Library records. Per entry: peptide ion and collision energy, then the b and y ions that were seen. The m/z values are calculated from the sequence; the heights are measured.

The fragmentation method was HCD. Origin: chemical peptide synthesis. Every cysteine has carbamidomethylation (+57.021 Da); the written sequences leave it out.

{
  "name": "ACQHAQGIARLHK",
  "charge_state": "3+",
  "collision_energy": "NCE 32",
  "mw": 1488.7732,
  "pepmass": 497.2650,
  "mz": [147.113,232.075,249.100,284.172,348.648,360.134,377.158,397.256,397.753,461.783,497.193,547.270,553.357,565.831,568.230,603.812,624.394,629.860,672.341,709.875,737.478,753.310,794.500,922.558,993.595,1206.616],
  "i": [36,53,24,9,3,10,4,4,10,10,16,31,6,100,14,27,40,50,31,57,3,19,49,27,27,6],
  "assignment": ["y1","b2","b4^2+","y2","b6^2+","b3","b7^2+","y3","y7^2+","y8^2+","b4","b10^2+","y4","y10^2+","b5","b11^2+","y5","y11^2+","b12^2+","y12^2+","y6","b7","y7","y8","y9","b11"]
}

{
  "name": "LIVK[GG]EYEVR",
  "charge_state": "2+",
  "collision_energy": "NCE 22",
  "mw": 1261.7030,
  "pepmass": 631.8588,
  "mz": [175.119,227.175,274.187,326.244,403.230,469.241,518.775,566.293,568.382,575.317,695.336,697.424,860.488,937.474,989.530,1036.542,1088.599,1149.626],
  "i": [8,31,13,8,8,9,100,13,11,17,27,7,5,34,8,43,7,1],
  "assignment": ["y1","b2","y2","b3","y3","y6^2+","y7^2+","y4","b4","y8^2+","y5","b5","b6","y6","b7","y7","b8","y8"]
}

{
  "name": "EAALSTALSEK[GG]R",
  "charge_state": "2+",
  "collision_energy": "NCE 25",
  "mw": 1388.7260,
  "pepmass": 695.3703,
  "mz": [175.119,201.087,272.124,385.208,417.257,459.754,472.240,503.270,546.299,559.812,573.288,595.330,608.314,630.849,633.331,644.325,746.416,757.409,817.453,844.441,918.500,1005.532,1118.616,1189.654,1215.622],
  "i": [8,9,42,17,11,1,6,7,12,13,4,18,10,3,46,9,47,6,41,2,49,100,18,8,2],
  "assignment": ["y1","b2","b3","b4","y2","y7^2+","b5","y8^2+","y3","y9^2+","b6","y10^2+","b11^2+","y11^2+","y4","b7","y5","b8","y6","b9","y7","y8","y9","y10","b11"]
}

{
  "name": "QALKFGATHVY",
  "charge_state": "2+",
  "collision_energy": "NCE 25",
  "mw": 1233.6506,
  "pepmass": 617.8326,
  "mz": [182.081,200.103,281.150,313.187,418.208,441.282,461.743,477.761,518.285,527.296,553.803,588.350,590.293,647.315,716.409,794.383,817.457,922.478,954.516,1035.562],
  "i": [3,20,21,20,10,3,5,89,71,100,6,3,2,13,1,19,5,12,6,8],
  "assignment": ["y1","b2","y2","b3","y3","b4","y8^2+","b9^2+","y9^2+","b10^2+","y10^2+","b5","y5","y6","b7","y7","b8","y8","b9","y9"]
}

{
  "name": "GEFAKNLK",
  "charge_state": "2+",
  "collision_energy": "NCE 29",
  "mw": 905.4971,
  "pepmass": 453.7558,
  "mz": [147.113,187.071,260.197,334.140,360.724,374.240,405.177,425.245,502.335,573.372,647.315,720.440,760.399],
  "i": [51,53,13,17,100,25,6,11,29,59,11,91,14],
  "assignment": ["y1","b2","y2","b3","y6^2+","y3","b4","y7^2+","y4","y5","b6","y6","b7"]
}

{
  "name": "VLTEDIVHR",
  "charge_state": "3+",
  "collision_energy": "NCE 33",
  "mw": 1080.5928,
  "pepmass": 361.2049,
  "mz": [156.593,175.119,206.127,213.160,312.178,320.182,384.704,411.246,435.227,524.330,639.357,768.400,869.448],
  "i": [5,100,2,12,52,4,3,67,3,67,100,45,24],
  "assignment": ["y2^2+","y1","y3^2+","b2","y2","y5^2+","y6^2+","y3","y7^2+","y4","y5","y6","y7"]
}

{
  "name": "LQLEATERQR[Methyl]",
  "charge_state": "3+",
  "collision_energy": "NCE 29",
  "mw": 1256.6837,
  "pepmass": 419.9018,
  "mz": [189.135,237.151,242.150,317.193,352.196,387.714,452.236,473.294,508.778,572.807],
  "i": [4,4,11,1,2,15,17,1,100,36],
  "assignment": ["y1","y3^2+","b2","y2","y5^2+","y6^2+","y7^2+","y3","y8^2+","y9^2+"]
}

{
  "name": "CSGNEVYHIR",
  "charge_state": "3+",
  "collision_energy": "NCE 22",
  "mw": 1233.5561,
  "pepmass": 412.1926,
  "mz": [175.119,213.135,248.070,288.203,294.666,344.200,408.722,419.134,425.262,465.743,494.254,537.770,548.177,588.325,647.245,687.394,816.436],
  "i": [9,10,13,11,22,16,11,6,38,16,100,79,32,72,6,12,5],
  "assignment": ["y1","y3^2+","b2","y2","y4^2+","y5^2+","y6^2+","b4","y3","y7^2+","y8^2+","y9^2+","b5","y4","b6","y5","y6"]
}